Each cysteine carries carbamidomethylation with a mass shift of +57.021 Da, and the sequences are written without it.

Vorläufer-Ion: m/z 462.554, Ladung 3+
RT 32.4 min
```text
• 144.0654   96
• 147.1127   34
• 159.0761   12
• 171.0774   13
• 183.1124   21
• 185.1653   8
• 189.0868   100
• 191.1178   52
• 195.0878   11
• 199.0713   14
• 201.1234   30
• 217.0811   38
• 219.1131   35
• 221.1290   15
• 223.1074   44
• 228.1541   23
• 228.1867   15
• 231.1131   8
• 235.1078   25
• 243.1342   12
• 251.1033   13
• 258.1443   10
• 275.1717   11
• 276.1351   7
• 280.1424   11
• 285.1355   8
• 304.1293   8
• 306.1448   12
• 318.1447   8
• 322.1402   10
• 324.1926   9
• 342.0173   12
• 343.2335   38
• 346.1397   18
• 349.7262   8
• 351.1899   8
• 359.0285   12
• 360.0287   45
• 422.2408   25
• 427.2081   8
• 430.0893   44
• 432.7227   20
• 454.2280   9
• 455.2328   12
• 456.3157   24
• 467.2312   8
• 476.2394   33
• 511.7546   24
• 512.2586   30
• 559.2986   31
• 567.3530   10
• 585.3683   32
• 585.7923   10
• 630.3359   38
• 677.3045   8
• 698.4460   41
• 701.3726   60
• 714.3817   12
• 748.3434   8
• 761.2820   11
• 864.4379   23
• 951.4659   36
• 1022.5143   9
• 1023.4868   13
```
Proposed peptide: DTFASYAAHFQK
Est. probability: 0.99
Formula: C64H88N16O19; Monoisotopic mass: 1384.6412 Da; Explained intensity: 43%; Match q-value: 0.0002; Source protein: Izumo sperm-oocyte fusion 1 (IZUMO1, A0A3Q2KUM8); Taxon: Equus caballus; Neutral mass: 1384.640 Da; Residues whose order the peaks leave open: D1-T2
Peak assignments:
189.0868  a2
701.3726  y6
630.3359  y5
217.0811  b2
951.4659  y8
147.1127  y1
476.2394  y8++
559.2986  y4
512.2586  y9++ isotope
422.2408  y3
511.7546  y9++
864.4379  y7
432.7227  y7++
346.1397  b3-H2O
199.0713  b2-H2O
306.1448  internal FAS
280.1424  internal AAH
275.1717  y2
322.1402  internal ASY
258.1443  y2-NH3
1022.5143  y9
304.1293  internal ASY-H2O
351.1899  y6++
427.2081  internal AAHF
467.2312  y8-H2O++

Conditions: Origin (species): Equus caballus. Experimental condition: material: spermatozoa (semen pellet). Proteins were cut into peptides with trypsin. Tandem mass spectra were obtained on Q Exactive HF by means of HCD fragmentation.